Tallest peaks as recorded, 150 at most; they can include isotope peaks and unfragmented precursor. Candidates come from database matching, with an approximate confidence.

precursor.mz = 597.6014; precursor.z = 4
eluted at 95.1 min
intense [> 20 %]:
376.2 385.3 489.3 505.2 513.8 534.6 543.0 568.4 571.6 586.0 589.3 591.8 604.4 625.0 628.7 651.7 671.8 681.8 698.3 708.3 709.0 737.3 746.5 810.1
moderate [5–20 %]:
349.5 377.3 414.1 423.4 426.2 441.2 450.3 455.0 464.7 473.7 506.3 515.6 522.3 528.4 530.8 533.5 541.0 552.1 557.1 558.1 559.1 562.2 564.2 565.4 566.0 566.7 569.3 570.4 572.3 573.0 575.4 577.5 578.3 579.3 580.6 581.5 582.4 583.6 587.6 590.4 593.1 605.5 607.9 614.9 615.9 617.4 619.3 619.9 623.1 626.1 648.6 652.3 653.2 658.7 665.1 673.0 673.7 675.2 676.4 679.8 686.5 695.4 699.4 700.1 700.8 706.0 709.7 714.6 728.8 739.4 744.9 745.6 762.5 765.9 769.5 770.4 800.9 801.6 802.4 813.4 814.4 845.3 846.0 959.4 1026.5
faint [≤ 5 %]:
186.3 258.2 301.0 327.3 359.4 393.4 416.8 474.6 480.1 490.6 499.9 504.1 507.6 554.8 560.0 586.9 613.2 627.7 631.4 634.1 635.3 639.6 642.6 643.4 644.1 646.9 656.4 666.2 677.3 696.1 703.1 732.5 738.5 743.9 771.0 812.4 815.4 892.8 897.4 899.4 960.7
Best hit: [TMT6plex]-AIVGQAQEILHVHSAVEK[TMT6plex] (prob. 0.99)
PTMs: a TMT 6/10/11-plex tag on the N-terminus and a TMT 6/10/11-plex tag on K18; Mass error: +1.1 ppm; Intensity explained: 31%; Protein: Serine/threonine-protein kinase WNK3 (Wnk3, Q80XP9); Protein positions: 775-792; Observed mass: 2386.376 Da; Order not shown by the fragments: V3-Q5, H11-V12, H13-S14
Labelled peaks:
* 301.0 = b1
* 376.2 = y1
* 377.3 = y1 M+1
* 414.1 = b2
* 505.2 = y2
* 506.3 = y2 M+1
* 513.8 = b8(2+)
* 564.2 = y13(3+)
* 568.4 = y8(2+)
* 570.4 = b4 or b9(2+)
* 571.6 = b14(3+)
* 593.1 = precursor-18(4+)
* 604.4 = y3
* 605.5 = y3 M+1
* 625.0 = y9(2+)
* 681.8 = y10(2+)
* 698.3 = b5
* 699.4 = b5 M+1
* 744.9 = b12(2+)
* 769.5 = b6
* 810.1 = y12(2+)
* 845.3 = y13(2+)
* 897.4 = b7
* 899.4 = y6
* 1026.5 = b8

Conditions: Species listed for the study: Homo sapiens and Mus musculus. The sample: material: hippocampus; tmt channels: Ubqln2 knockout and wild type littermates mixed; method: TMT10-plex SPS-MS3, Orbitrap Fusion; fraction: 2. Digestion protease: trypsin. Dissociation method: CID. Fragment tolerance: 0.5 m/z.